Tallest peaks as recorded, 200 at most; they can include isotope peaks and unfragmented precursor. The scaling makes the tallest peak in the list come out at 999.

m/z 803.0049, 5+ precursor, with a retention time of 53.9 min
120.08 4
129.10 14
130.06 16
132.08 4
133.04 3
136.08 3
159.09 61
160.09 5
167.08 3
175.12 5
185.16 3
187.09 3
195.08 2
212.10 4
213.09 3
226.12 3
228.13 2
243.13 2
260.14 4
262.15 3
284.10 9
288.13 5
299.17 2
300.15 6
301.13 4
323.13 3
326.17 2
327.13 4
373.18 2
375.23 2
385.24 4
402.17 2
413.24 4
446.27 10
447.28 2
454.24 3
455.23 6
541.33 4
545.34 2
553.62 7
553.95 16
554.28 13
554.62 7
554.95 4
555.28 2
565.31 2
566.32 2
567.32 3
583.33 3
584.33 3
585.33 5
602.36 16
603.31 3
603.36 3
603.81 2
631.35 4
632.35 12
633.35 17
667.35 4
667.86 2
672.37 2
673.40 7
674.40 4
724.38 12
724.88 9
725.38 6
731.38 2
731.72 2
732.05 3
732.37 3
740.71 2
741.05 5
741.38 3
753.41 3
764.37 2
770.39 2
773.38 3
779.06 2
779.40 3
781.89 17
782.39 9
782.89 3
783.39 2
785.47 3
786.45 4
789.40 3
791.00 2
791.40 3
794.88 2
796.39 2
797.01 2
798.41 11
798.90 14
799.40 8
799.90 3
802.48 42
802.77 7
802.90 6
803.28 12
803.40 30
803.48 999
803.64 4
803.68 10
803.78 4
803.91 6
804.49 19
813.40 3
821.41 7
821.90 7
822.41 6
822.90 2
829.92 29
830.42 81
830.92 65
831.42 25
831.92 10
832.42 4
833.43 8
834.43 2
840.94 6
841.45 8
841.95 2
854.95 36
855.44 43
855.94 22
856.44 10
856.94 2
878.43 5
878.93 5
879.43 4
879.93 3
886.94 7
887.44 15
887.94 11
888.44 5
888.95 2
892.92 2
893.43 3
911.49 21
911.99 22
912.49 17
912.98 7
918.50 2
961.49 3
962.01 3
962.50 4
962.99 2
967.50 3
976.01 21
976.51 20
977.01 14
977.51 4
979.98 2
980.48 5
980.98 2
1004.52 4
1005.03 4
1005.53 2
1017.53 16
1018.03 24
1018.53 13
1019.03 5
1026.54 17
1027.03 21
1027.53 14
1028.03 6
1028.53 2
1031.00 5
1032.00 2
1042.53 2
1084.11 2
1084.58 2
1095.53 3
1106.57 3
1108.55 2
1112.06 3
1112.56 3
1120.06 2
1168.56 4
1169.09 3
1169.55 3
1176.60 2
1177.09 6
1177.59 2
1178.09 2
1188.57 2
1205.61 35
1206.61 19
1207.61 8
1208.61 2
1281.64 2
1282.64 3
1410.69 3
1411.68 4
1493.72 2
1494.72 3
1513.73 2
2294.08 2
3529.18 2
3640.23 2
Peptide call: LN[+0.9840]ALKPDNRIESEGGLIETWNPN[+0.9840]NKPFQC[+57.0215]AGVALSR [toss-up]; or LN[+0.9840]ALKPDNRIESEGGLIETWN[+0.9840]PNNKPFQC[+57.0215]AGVALSR [long shot]
Protein match: Glycinin G1 (GY1, P04776)
Protein's organism: Glycine max
Neutral mass: 4009.988 Da
Marked peaks for the leading candidate: imm(F) = 120.08, imm(C(cam)) = 133.04, imm(W) = 159.09, imm(W)+i = 160.09, y1 = 175.12, int NP = 212.10, int PD = 213.09, int GGL = 228.13, int IE = 243.13, int TW-CO = 260.14, y2 = 262.15, int TW = 288.13, int AGVA = 299.17, b3 = 300.15, int WN = 301.13, int PDN = 327.13, y3 = 375.23, a4 = 385.24, int TWN = 402.17, b4 = 413.24, y4 = 446.27, y4+i = 447.28, int KPDN = 455.23, b5 = 541.33, y5 = 545.34, y15^3 = 553.95, y15^3+i = 554.28, y15^3+2i = 554.62, y15^3+3i = 554.95, y6-NH3 = 585.33, y6 = 602.36, y11^2 = 603.31, y6+i = 603.36, y11^2+i = 603.81, b11^2 = 633.35, y12^2 = 667.35, y12^2+i = 667.86, y7 = 673.40, y7+i = 674.40, y13^2 = 724.38, y13^2+i = 724.88, y13^2+2i = 725.38, b13-H2O^2 = 732.37, b7 = 753.41, y14-NH3^2 = 773.38, y14^2 = 781.89, y14^2+i = 782.39, y14^2+2i = 782.89, y14^2+3i = 783.39, b15-H2O^2 = 789.40, b15^2 = 798.41, b15^2+i = 798.90, b15^2+2i = 799.40, b15^2+3i = 799.90, y15-H2O^2 = 821.41, y15^2 = 830.42, y15^2+i = 830.92, y15^2+2i = 831.42, y15^2+3i = 831.92, y8 = 833.43, y8+i = 834.43, b16^2 = 854.95, b16^2+i = 855.44, b16^2+2i = 855.94, b16^2+3i = 856.44, y16-H2O^2 = 878.43, y16-NH3^2 = 878.93, y16-NH3^2+i = 879.43, y16-NH3^2+2i = 879.93, y16^2 = 887.44, y16^2+i = 887.94, y16^2+2i = 888.44, y16^2+3i = 888.95, b17^2 = 911.49, b17^2+i = 911.99, b17^2+2i = 912.49, b17^2+3i = 912.98, y9 = 961.49, b18-NH3^2 = 967.50, b18^2 = 976.01, b18^2+i = 976.51, b18^2+2i = 977.01, b18^2+3i = 977.51, y17^2 = 980.48, y17^2+i = 980.98, b19-NH3^2 = 1018.03, b19-NH3^2+i = 1018.53, b19-NH3^2+2i = 1019.03, b19^2 = 1026.54, b19^2+i = 1027.03, b19^2+2i = 1027.53, b19^2+3i = 1028.03, y18^2 = 1031.00, y19^2 = 1095.53, y10 = 1108.55, b21^2 = 1176.60, b21^2+i = 1177.09, b21^2+2i = 1177.59, b21^2+3i = 1178.09, y11-NH3 = 1188.57, y11 = 1205.61, y11+i = 1206.61, y11+2i = 1207.61, y11+3i = 1208.61, b23^2 = 1282.64, y27^2 = 1494.72

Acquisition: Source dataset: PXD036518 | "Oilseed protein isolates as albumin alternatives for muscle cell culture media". Experimental condition: organism: Glycine max; material: soybean protein isolate; extract: alkaline extraction, acid precipitation, soluble at pH 7.2, ultrafiltration 3 kDa. Proteolysis was carried out with trypsin. Run on Orbitrap Exploris 480, fragmented with HCD.